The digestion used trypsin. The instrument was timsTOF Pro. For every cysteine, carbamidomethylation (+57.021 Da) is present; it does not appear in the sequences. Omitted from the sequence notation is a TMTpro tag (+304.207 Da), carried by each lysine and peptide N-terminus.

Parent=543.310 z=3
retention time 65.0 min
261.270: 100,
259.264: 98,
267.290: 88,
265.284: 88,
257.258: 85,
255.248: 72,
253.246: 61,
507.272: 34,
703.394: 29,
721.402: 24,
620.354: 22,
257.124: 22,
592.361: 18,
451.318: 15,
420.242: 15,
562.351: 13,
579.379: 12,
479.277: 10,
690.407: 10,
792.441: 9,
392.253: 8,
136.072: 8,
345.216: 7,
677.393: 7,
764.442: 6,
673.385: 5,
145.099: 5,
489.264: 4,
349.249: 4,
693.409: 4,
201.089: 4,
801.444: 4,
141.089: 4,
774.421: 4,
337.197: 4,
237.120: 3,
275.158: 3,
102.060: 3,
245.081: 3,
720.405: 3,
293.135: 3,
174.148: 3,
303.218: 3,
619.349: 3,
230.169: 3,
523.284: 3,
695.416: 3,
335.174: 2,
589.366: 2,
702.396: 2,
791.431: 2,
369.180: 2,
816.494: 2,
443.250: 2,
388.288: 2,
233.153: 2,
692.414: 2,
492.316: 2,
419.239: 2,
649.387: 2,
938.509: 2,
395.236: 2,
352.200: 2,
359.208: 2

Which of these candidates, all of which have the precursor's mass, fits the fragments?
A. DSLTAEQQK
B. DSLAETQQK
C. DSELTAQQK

Option A: DSLTAEQQK. Count of matched b and y ions: 7 for A, 5 for B and 4 for C.

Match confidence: high
Ion assignments:
mz,ion
451.318,y1 +K
579.379,y2 +Q
420.242,b1 +D
507.272,b2 +S
620.354,b3 +L
721.402,b4 +T
792.441,b5 +A
562.351,y2-NH3
690.407,y3-NH3
489.264,b2-H2O
703.394,b4-H2O
774.421,b5-H2O
479.277,a2
592.361,a3
693.409,a4
764.442,a5